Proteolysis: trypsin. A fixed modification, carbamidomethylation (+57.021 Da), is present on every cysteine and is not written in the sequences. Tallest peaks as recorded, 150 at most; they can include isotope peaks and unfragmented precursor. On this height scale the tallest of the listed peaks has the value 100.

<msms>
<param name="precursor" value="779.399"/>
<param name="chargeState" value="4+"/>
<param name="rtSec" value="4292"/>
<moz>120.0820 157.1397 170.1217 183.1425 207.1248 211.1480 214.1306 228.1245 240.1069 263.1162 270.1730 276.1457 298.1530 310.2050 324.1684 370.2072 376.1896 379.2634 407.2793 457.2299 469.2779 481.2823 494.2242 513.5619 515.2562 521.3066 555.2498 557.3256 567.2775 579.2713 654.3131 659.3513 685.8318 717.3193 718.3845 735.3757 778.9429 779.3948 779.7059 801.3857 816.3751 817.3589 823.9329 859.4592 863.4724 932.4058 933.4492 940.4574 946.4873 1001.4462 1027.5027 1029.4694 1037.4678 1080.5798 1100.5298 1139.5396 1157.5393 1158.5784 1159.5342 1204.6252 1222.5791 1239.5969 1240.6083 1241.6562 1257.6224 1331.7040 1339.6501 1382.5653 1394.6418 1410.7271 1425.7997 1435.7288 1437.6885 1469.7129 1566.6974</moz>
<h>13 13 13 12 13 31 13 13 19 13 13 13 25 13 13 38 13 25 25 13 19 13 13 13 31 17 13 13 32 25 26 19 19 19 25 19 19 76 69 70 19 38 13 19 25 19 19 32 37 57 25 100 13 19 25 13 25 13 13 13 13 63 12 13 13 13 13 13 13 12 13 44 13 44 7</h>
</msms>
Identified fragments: 567.2775 y5 | 654.3131 y6 | 801.3857 y7 | 1029.4694 y9 | 1239.5969 y11 | 1435.7288 y13 | 718.3845 y13++ | 816.3751 b7 | 1001.4462 b9 | 1100.5298 b10 | 1157.5393 b11 | 579.2713 b11++ | 685.8318 b13++ | 1469.7129 b14 | 735.3757 b14++ | 1222.5791 y11-NH3 | 1139.5396 b11-H2O | 1339.6501 b25-NH3++ | 779.3948 p++++ | 370.2072 int(VGVN) | 120.0820 Imm-F | 1240.6083 y11 M+1
ID: YAHMVDVGQVGVNVPIPVPLPMFSFTGSR
Probability: 90%
Calculated monoisotopic mass: 3113.5831 Da
Bond coverage: 12 of 28
Observed mass: 3113.567 Da